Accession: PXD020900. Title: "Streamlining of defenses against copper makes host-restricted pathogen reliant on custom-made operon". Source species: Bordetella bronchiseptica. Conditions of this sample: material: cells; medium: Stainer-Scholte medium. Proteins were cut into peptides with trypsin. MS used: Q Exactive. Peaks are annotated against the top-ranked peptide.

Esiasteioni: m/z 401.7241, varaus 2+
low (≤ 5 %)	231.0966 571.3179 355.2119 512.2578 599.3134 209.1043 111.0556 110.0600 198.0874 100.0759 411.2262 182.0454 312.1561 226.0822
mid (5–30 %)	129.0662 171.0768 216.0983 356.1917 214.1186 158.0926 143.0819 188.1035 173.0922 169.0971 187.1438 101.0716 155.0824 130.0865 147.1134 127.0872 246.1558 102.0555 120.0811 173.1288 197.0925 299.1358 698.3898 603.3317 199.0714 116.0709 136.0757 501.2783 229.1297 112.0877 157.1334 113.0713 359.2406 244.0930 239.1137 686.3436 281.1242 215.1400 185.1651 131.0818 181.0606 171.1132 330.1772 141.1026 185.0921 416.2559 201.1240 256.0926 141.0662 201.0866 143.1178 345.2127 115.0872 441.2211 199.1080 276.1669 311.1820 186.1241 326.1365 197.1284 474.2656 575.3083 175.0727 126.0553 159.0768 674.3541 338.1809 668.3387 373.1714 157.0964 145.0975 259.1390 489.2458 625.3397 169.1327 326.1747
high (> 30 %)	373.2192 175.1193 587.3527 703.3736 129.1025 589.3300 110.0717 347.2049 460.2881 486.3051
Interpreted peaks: 102.0555 -> immonium E | 112.0877 -> immonium R-NH3 | 158.0926 -> y1-NH3 | 175.1193 -> y1 | 186.1241 -> a2 | 197.0925 -> b2-NH3 | 214.1186 -> b2 | 229.1297 -> y2-NH3 | 246.1558 -> y2 | 326.1365 -> b3-NH3 | 330.1772 -> y3-NH3 | 347.2049 -> y3 | 460.2881 -> y4 | 571.3179 -> y5-H2O | 589.3300 -> y5 | 686.3436 -> y6-NH3 | 703.3736 -> y6
Call: VNELTAR [0.99]
Monoisotopic mass: 801.4345 Da | Bonds covered: 6 of 6 | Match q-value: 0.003 | Taxon: Bordetella bronchiseptica | Order not shown by the fragments: none